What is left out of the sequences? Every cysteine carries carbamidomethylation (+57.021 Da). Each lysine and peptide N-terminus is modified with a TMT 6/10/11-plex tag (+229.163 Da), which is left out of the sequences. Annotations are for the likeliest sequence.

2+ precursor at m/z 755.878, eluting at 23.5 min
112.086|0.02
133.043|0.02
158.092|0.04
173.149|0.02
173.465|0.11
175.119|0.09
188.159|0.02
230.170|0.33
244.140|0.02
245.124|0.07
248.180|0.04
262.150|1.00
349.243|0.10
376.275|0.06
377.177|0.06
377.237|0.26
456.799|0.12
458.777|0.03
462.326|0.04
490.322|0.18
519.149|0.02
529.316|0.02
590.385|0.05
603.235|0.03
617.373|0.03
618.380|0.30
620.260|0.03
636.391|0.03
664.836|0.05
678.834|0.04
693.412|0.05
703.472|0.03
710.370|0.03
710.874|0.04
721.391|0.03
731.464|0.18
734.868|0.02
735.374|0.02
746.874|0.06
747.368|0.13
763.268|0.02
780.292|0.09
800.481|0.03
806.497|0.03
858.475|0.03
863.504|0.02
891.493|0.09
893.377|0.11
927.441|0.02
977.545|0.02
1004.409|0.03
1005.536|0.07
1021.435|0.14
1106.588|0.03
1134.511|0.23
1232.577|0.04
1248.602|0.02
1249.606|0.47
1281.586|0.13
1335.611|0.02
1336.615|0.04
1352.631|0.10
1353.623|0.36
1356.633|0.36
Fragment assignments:
* 175.119 = y1 +R
* 262.150 = y2 +S
* 377.177 = y3 +D
* 620.260 = y5 +NE
* 780.292 = y6 +C
* 893.377 = y7 +L
* 1021.435 = y8 +Q
* 1134.511 = y9 +L
* 377.237 = b1 +F
* 490.322 = b2 +L
* 618.380 = b3 +Q
* 731.464 = b4 +L
* 891.493 = b5 +C
* 1005.536 = b6 +N
* 1249.606 = b8 +ED
* 158.092 = y1-NH3
* 244.140 = y2-H2O
* 245.124 = y2-NH3
* 603.235 = y5-NH3
* 763.268 = y6-NH3
* 1004.409 = y8-NH3
* 1232.577 = b8-NH3
* 349.243 = a1
* 462.326 = a2
* 590.385 = a3
* 703.472 = a4
* 863.504 = a5
* 977.545 = a6
* 746.874 = precursor-H2O^2+
* 747.368 = precursor-NH3^2+
* 519.149 = int CNED
* 112.086 = imm R-NH3
* 133.043 = imm C(cam)
* 230.170 = intact tag
Proposed sequence: FLQLCNEDSR
Match probability: 99%
Mods: only the fixed ones; Elemental formula: C61[13C]4H104N17[15N]O21S; Calculated mass: 1509.7449 Da; Explained intensity: 69%; Source protein: 2-oxoglutarate dehydrogenase, mitochondrial (CTHT_0001270, G0RZ09); Location: 811-820; Taxon: Chaetomium thermophilum; Precursor neutral mass: 1509.741 Da

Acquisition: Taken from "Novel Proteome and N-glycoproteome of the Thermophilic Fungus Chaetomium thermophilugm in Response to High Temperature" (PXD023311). Taxon: Thermochaetoides thermophila. Recorded for this sample: strain: CGMCC 3.17990; material: mycelium; medium: CCM medium; time: 3 days growth; temperature: 30, 50 and 55 °C mixed in one TMT set; fraction: 2. Digestion enzyme: trypsin. Instrument = Q Exactive Plus; fragmentation = HCD.